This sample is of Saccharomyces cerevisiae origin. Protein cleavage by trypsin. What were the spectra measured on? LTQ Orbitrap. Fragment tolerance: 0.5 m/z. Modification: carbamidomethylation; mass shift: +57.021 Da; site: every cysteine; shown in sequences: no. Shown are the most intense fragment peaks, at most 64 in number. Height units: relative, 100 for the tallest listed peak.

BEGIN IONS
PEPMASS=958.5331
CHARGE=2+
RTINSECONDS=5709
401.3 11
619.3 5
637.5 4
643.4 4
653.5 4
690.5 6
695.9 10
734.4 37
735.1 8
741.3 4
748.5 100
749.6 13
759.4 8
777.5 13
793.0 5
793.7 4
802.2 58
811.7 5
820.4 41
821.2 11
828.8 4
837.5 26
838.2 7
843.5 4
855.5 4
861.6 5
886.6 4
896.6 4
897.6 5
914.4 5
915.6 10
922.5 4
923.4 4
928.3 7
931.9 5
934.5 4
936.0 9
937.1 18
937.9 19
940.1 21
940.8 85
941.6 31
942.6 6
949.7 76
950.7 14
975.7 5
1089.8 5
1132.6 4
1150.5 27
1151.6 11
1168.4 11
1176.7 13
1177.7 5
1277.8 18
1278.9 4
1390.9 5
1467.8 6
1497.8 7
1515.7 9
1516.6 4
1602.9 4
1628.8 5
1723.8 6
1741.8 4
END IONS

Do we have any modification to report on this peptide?
No.

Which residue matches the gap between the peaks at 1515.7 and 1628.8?
A difference of 113.1 is observed; it matches leucine or isoleucine (L/I), residue mass 113.1.

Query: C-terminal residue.
R, arginine.

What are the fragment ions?
401.3: y3+, 695.9: y12++, 748.5: y6+, 749.6: y6+ iso1, 802.2: y14++, 837.5: y15++, 843.5: y7-H2O+, 861.6: y7+, 923.4: b9-H2O+, 949.7: precursor-H2O++, 975.7: y8+, 1089.8: y9+, 1150.5: b11-H2O+, 1168.4: b11+, 1176.7: y10+, 1177.7: y10+ iso1, 1277.8: y11+, 1278.9: y11+ iso1, 1390.9: y12+, 1497.8: b14-H2O+, 1515.7: b14+, 1516.6: b14+ iso1, 1602.9: y14+, 1628.8: b15+, 1723.8: b16-H2O+, 1741.8: b16+

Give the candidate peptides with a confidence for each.
EIAPDLTSNNIPHIILR, 99%

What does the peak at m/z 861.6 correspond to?
The peak at m/z 861.6 comes from y7+, that is, the last 7 residues (IPHIILR), charge 1+.